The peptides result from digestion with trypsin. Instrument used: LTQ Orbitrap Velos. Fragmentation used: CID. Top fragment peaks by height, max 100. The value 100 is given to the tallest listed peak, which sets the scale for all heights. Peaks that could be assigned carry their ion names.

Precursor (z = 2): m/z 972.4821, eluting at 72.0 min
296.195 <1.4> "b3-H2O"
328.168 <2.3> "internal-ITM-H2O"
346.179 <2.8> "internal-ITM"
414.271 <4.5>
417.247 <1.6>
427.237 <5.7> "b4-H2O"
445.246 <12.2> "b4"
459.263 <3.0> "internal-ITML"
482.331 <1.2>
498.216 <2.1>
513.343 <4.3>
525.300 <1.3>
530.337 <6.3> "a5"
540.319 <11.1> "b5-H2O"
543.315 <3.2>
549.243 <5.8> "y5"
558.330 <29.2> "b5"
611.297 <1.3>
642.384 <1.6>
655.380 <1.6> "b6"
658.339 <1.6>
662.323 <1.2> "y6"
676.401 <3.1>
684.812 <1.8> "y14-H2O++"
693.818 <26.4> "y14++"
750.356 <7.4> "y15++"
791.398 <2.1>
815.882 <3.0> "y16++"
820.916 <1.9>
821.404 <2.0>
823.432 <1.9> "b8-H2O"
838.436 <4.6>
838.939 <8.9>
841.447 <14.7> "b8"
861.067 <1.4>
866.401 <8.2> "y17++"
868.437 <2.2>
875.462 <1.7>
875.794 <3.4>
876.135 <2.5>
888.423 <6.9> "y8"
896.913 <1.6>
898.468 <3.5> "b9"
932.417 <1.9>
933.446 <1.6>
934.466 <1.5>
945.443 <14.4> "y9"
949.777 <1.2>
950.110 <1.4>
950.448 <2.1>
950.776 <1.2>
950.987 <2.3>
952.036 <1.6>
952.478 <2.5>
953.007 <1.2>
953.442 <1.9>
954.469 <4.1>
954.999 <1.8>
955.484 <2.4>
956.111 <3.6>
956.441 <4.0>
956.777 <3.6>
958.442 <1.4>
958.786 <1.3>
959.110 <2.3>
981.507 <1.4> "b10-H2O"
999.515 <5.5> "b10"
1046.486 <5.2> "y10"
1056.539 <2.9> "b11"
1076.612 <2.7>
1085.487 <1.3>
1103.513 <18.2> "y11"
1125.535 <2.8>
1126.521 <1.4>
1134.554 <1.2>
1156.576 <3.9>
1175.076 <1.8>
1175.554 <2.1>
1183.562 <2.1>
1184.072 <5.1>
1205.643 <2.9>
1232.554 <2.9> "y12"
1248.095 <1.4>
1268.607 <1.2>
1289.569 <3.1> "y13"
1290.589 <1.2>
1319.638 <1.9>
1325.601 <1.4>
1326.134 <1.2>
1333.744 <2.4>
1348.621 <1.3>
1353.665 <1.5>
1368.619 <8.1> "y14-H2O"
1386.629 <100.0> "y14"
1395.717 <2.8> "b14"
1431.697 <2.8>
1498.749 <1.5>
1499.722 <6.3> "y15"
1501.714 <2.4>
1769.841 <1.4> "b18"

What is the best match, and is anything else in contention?
VITMLPGEGTGPEICEAAR
Match probability: 99%

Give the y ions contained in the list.
y5, y6, y8, y9, y10, y11, y12, y13, y14, y15, y16 and y17.

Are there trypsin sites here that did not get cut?
It has none.